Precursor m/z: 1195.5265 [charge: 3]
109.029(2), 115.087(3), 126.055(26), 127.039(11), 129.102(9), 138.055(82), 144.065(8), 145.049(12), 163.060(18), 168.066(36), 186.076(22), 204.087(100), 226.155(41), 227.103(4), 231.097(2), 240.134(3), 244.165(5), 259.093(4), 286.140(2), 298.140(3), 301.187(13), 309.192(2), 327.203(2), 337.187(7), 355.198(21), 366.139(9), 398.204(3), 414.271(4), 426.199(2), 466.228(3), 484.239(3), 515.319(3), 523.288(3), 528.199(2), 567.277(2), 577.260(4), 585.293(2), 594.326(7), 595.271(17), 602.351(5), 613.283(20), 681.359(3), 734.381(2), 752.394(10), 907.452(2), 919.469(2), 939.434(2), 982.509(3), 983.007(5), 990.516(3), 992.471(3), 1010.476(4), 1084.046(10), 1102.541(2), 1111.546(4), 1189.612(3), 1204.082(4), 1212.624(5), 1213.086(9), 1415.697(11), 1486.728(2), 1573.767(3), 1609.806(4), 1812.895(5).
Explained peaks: 244.17 y2, 301.19 y3, 414.27 y4, 515.32 y5, 602.35 y6, 1212.62 y12, 1609.81 y17, 982.51 y20++, 259.09 b2, 484.24 b4, 613.28 b5, 939.43 b9, 1010.48 b10, 129.10 y1-H2O, 226.16 y2-H2O, 466.23 b4-H2O, 595.27 b5-H2O, 298.14 b5-H2O++, 992.47 b10-H2O, 231.10 a2, 138.06 ox HexNAc fragment, 144.07 ox HexNAc fragment, 168.07 ox HexNAc-2H2O, 186.08 ox HexNAc-H2O, 204.09 ox HexNAc, 366.14 ox HexHexNAc, 1111.55 Y0++, 1213.09 Y1++, 227.10 int EP, 240.13 int PAA, 337.19 int EPK-H2O, 355.20 int EPK, 398.20 int PAASA, 426.20 int PEAQ, 523.29 int PKEPA, 594.33 int PKEPAA, 983.01 y20++ iso1
Proposed sequence: EEPKEPAASAPEAQANSTLGPK plus an N-glycan near 1362 Da; its composition is open, very likely, 90%
Precursor neutral mass: 3583.558 Da

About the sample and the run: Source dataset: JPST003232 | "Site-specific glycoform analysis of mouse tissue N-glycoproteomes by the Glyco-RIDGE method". Origin (species): Mus musculus. Experimental condition: material: pancreas. The proteins were cleaved with trypsin. Data acquired on LTQ Orbitrap Velos.